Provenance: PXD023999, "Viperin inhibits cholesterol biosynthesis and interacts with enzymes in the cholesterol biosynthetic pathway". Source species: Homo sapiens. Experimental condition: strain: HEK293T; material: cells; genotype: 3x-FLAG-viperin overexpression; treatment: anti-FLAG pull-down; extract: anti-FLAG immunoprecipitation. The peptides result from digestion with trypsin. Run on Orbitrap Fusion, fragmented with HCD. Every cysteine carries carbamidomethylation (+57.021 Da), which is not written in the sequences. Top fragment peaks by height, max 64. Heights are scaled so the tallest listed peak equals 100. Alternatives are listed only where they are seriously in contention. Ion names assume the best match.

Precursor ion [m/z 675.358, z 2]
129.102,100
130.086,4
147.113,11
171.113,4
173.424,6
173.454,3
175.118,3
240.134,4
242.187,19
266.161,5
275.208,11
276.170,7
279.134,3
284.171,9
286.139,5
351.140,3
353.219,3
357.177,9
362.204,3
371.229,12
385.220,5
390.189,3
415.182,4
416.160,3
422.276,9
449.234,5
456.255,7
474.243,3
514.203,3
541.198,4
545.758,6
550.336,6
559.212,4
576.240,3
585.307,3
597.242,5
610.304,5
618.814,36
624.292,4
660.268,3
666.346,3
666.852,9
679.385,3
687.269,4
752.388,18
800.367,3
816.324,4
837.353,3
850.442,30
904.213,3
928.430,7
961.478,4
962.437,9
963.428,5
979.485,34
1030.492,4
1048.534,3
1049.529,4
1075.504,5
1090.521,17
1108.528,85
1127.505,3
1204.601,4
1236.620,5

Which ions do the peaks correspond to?
147.113 (y1 +K), 275.208 (y2 +K), 422.276 (y3 +F), 550.336 (y4 +Q), 850.442 (y7 +GNE), 979.485 (y8 +E), 1108.528 (y9 +E), 1236.620 (y10 +K), 618.814 (y10++), 242.187 (b2 +LK), 371.229 (b3 +E), 928.430 (b8), 1075.504 (b9 +F), 129.102 (y1-H2O), 130.086 (y1-NH3), 961.478 (y8-H2O), 1090.521 (y9-H2O), 545.758 (y9-H2O++), 610.304 (y10-NH3++), 353.219 (b3-H2O), 666.346 (precursor-H2O++), 276.170 (int FK)

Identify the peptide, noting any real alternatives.
1. LKEEGNEQFKK [0.99]